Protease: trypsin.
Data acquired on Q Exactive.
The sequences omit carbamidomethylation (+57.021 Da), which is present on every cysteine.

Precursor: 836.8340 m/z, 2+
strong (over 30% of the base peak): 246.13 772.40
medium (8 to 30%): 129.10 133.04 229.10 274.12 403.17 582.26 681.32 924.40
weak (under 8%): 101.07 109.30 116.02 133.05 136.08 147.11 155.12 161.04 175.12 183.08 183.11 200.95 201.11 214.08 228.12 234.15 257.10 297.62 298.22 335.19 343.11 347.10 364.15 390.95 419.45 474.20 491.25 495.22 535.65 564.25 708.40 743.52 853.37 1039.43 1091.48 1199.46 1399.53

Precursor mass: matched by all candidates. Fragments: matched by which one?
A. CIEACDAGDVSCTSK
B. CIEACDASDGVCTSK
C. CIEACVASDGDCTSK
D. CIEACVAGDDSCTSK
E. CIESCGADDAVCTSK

A fits best. Series b and y, matched ions: 14 for A, 12 for B, 10 for C, 11 for D and 7 for E.

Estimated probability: 99%
Assigned peaks:
mz,ion
147.11,y1
234.15,y2
335.19,y3
495.22,y4
582.26,y5
681.32,y6
853.37,y8
924.40,y9
1039.43,y10
1199.46,y11
1399.53,y13
274.12,b2
403.17,b3
474.20,b4
129.10,y1-H2O
564.25,y5-H2O
133.04,a1
246.13,a2
347.10,int ACD